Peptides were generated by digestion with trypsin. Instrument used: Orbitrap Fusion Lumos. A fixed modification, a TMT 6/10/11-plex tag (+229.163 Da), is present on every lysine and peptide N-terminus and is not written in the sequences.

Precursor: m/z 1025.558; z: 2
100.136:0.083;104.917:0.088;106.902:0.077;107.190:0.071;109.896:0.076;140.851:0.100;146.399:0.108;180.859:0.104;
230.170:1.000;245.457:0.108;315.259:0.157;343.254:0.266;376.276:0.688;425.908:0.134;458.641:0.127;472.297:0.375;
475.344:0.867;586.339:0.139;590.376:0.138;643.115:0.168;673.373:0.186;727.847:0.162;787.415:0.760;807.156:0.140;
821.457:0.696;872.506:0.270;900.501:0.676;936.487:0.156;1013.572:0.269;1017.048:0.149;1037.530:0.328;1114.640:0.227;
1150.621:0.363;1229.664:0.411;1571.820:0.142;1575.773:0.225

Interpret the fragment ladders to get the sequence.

The precursor's neutral mass is 2049.101 Da, given m/z 1025.558 and charge 2+.

From a start of water plus a proton (19.018), the y ions read from the C-terminal end:
y1 376.276: +357.258 = K(+229.16)
y2 475.344: +99.068 = V
y3 590.376: +115.032 = D
y? 821.457: +231.081 = maybe C + Q; order not shown
y? 936.487: +115.030 = D
y? 1037.530: +101.043 = T
y? 1150.621: +113.091 = L/I
Beyond the last y ion, up to the whole peptide (MH+): 899.49 = a gap that this step does not resolve

The b series goes from the N-terminus, and its starting value is a proton (1.007):
b1 343.254: +342.247 = L/I with the terminal +229.16
b2 472.297: +129.043 = E
b3 586.339: +114.042 = N
b4 673.373: +87.034 = S
b5 787.415: +114.042 = N
b6 900.501: +113.086 = L/I
b8 1114.640: +214.139 = maybe L/I + T; order not shown
b9 1229.664: +115.024 = D
b? 1575.773: +346.109 = a gap that this step does not resolve
The gap from the last b ion to the whole peptide (MH+, less water) is 456.33, which corresponds to maybe K(+229.16) + V; order not shown

Sequence with mass gaps: LENSNLLTD<gap 231.081>DVK. Leu and Ile weigh the same, so both are written L.

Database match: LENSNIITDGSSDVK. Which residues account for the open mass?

GSS weighs 231.086, for the gap of 231.081.
The peptide's calculated mass is 2049.100 Da.

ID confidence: confident, 99%
Ion assignments:
tag ion: 230.170
a(1): 315.259
b(1): 343.254
y(1): 376.276
b(2): 472.297
y(2): 475.344
b(3): 586.339
y(3): 590.376
b(4): 673.373
b(5): 787.415
y(6): 821.457
a(6): 872.506
b(6): 900.501
y(7): 936.487
parent-NH3++: 1017.048
y(8): 1037.530
b(8): 1114.640
y(9): 1150.621
b(9): 1229.664
b(13): 1575.773